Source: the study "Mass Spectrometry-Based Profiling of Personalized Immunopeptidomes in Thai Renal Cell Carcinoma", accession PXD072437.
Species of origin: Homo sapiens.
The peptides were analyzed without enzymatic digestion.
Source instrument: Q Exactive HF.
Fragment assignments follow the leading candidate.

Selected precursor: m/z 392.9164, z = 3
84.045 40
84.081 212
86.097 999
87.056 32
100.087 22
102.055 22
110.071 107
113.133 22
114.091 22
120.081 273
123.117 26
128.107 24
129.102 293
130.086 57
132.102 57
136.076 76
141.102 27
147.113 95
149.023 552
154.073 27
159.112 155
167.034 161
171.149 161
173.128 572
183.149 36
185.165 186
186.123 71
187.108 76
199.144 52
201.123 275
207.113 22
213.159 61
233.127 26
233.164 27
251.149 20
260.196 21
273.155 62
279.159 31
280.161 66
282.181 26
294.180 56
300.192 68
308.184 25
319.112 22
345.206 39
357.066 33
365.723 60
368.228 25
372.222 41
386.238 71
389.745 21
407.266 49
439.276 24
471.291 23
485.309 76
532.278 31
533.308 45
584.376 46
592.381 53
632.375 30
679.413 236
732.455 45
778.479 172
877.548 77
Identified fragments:
84.081: immonium K-NH3
86.097: immonium L/I
120.081: immonium F
129.102: y1-H2O
130.086: y1-NH3
147.113: y1
159.112: a2
187.108: b2
273.155: internal SGK
282.181: b3-H2O
294.180: y2
300.192: b3
372.222: internal VSGK
386.238: internal SGKI
389.745: y7++
407.266: y3
439.276: y8++
592.381: y5
679.413: y6
778.479: y7
877.548: y8
Candidates, best first: {"VSIVVSGKIFK": "99%"}
Mods: none
Calculated monoisotopic mass: 1175.7278 Da
Precursor mass error: -0.4 ppm
Bonds covered: 8 of 10
Precursor neutral mass: 1175.727 Da
Residues whose order the peaks leave open: V1-S2, G7-K8